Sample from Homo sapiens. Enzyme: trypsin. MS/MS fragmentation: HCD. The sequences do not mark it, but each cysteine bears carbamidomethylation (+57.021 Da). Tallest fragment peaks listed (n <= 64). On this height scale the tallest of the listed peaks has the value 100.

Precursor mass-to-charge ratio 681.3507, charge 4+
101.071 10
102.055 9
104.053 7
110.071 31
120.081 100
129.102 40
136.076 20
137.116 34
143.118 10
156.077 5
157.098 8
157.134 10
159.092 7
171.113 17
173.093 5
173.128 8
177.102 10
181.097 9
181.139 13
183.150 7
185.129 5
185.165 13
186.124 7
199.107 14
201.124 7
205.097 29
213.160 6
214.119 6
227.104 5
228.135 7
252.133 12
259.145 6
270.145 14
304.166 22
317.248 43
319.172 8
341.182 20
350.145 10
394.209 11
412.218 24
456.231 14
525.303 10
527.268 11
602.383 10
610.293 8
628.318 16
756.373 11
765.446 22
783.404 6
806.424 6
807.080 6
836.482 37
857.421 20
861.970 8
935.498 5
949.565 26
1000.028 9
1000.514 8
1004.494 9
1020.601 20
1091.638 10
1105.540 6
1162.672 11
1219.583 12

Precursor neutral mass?
The value is 2721.374 Da, the product of (m/z − 1.00728) and 4.

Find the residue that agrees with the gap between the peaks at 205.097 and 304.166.
For a gap of 99.069, the match is valine (V), with residue mass 99.068.

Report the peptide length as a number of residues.
25 amino acid residues.

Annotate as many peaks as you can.
* 319.172 = y3
* 456.231 = y4
* 527.268 = y5
* 628.318 = y6
* 756.373 = y7
* 857.421 = y8
* 1004.494 = y9
* 1105.540 = y10
* 1219.583 = y11
* 610.293 = y11++
* 1000.028 = y18++
* 783.404 = y21+++
* 807.080 = y22+++
* 205.097 = b2
* 304.166 = b3
* 177.102 = a2
* 228.135 = internal GVA
* 350.145 = internal PDH
* 101.071 = Imm-Q
* 102.055 = Imm-E
* 110.071 = Imm-H
* 120.081 = Imm-F

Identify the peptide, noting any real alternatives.
FGVAPDHPEVKNVINTFTQTAHSGR
Conf.: almost certain, 99%

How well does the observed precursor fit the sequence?
Calc. m/z 681.3479, error +4.2 ppm.

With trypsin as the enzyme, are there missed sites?
Yes; the enzyme missed 1, after K11.

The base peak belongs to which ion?
Ion: Imm-F. m/z: 120.081. Corresponds to the immonium ion of phenylalanine.